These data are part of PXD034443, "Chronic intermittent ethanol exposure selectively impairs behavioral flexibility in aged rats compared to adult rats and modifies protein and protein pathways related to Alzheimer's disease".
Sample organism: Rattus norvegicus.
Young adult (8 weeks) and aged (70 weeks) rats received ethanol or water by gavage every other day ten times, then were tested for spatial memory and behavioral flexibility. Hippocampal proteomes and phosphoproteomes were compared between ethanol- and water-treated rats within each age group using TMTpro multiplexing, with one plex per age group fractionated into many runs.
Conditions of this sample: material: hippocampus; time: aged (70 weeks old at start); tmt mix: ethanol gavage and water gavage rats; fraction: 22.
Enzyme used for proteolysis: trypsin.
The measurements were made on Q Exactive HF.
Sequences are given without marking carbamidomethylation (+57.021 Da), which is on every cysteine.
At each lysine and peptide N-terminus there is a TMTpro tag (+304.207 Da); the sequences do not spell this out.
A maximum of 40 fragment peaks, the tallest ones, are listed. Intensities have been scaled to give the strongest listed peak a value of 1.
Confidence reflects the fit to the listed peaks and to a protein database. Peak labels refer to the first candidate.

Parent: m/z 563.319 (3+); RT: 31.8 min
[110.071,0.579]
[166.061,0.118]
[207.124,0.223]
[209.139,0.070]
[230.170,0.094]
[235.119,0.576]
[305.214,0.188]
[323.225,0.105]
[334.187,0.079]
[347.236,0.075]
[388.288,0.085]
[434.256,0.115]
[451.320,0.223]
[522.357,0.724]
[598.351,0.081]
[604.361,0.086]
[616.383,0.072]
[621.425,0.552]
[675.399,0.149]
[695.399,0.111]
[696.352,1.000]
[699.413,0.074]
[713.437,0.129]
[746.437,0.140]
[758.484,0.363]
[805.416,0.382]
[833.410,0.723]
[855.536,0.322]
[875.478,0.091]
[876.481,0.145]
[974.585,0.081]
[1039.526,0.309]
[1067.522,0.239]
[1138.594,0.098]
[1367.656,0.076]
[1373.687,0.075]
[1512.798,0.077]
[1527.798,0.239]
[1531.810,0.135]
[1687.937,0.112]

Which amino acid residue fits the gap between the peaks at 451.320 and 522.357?
Difference 71.037, in line with alanine (A) (residue mass 71.037).

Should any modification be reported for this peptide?
Modifications to report: none.

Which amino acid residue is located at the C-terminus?
Lysine, i.e. K.

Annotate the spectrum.
110.071	imm(H)
207.124	int. HP-CO
235.119	int. HP
305.214	cleaved tag
334.187	int. PHV
434.256	b1
451.320	y1
522.357	y2
621.425	y3
696.352	b3
758.484	y4
805.416	a4
833.410	b4
855.536	y5
1039.526	a6
1067.522	b6
1687.937	precursor

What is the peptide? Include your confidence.
EFDHPHVAK, very high, 99%

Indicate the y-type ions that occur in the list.
y1, y2, y3, y4 and y5.

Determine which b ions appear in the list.
b1, b3, b4 and b6.